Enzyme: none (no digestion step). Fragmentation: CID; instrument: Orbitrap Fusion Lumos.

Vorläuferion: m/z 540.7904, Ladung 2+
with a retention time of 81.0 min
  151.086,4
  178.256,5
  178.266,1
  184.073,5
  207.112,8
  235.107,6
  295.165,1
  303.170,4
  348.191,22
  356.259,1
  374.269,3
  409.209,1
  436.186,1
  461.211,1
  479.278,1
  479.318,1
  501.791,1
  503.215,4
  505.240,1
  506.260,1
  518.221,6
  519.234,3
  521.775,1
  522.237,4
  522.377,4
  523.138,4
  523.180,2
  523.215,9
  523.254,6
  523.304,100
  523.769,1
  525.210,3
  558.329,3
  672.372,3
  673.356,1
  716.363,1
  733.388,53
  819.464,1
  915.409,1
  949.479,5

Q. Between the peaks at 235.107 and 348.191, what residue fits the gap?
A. The match is leucine or isoleucine (L/I): gap 113.084, residue mass 113.084.

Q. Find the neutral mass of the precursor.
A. From (m/z − 1.00728) × 2 we get 1079.566 Da.

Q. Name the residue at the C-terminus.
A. Residue: leucine or isoleucine (L/I).

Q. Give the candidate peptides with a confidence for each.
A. AYIPLNNYL (99%)

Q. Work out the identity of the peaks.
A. [(207.112, "a2"), (235.107, "b2"), (295.165, "y2"), (348.191, "b3"), (409.209, "y3"), (505.240, "y4-H2O"), (523.254, "y4"), (558.329, "b5"), (672.372, "b6"), (716.363, "y6-NH3"), (733.388, "y6"), (949.479, "b8")]